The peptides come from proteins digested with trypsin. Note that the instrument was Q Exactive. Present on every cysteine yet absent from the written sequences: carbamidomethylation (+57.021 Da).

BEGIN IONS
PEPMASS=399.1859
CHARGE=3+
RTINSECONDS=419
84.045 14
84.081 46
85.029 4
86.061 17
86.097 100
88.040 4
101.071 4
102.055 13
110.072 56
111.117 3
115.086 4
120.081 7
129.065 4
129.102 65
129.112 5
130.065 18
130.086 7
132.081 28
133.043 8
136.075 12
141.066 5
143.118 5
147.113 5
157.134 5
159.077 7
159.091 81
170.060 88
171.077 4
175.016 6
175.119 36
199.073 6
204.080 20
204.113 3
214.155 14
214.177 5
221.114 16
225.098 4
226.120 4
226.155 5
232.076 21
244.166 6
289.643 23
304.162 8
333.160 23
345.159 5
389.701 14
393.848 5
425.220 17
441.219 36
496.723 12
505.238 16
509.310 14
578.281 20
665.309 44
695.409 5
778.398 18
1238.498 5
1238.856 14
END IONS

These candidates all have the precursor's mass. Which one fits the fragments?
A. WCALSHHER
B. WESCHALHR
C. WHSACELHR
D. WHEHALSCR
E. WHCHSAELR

A fits best.

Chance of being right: 99%
Peak assignments:
ion	m/z
imm(E-H2O)	84.045
imm(L/I)	86.097
imm(E)	102.055
imm(H)	110.072
imm(R)	129.112
imm(C(cam))	133.043
imm(W)	159.091
y(1)	175.119
internal-CA-CO	204.080
y(3)(2+)	221.114
internal-SH	225.098
internal-CA	232.076
y(4)(2+)	289.643
y(2)	304.162
y(5)(2+)	333.160
internal-CAL	345.159
y(6)(2+)	389.701
y(7)(2+)	425.220
y(3)	441.219
y(8)-NH3(2+)	496.723
y(8)(2+)	505.238
y(4)	578.281
y(5)	665.309
y(6)	778.398